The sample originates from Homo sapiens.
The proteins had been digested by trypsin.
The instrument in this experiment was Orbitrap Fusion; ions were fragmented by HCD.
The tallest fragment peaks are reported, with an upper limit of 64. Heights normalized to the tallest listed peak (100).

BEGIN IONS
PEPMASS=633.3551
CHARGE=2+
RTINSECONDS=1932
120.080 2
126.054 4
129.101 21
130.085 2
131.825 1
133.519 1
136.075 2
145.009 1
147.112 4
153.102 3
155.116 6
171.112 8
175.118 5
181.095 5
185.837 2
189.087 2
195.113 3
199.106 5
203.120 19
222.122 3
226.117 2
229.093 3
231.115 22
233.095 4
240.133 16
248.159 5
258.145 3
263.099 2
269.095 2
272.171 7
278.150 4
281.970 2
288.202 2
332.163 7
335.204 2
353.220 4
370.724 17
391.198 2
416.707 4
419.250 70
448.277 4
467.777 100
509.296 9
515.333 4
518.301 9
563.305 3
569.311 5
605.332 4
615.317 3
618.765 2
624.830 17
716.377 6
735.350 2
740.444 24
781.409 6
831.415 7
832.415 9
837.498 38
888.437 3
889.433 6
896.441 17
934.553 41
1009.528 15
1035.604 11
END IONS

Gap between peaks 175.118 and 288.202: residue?
Gap: 113.084 | Match: leucine or isoleucine (L/I) | Residue mass: 113.084

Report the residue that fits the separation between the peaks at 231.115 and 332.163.
Delta = 101.048; match: threonine (T) (residue mass 101.048).

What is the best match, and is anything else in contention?
VMTPPPQGAVIR
Conf.: 99%

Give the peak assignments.
171.112: int AV
175.118: y1
181.095: int TP-H2O
195.113: int PP
199.106: int TP
203.120: a2
226.117: int PQ
231.115: b2
233.095: int MT
288.202: y2
332.163: b3
370.724: y7++
419.250: y8++
467.777: y9++
509.296: y10-H2O++
515.333: y5
518.301: y10++
624.830: parent-NH3++
740.444: y7
837.498: y8
934.553: y9
1035.604: y10

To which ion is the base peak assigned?
m/z 467.777 is assigned as y9++, that is, the last 9 residues (PPPQGAVIR), charge 2+.

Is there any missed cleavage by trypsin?
Missed cleavages: none.

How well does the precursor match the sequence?
The error is -0.4 ppm relative to the theoretical m/z of 633.3554.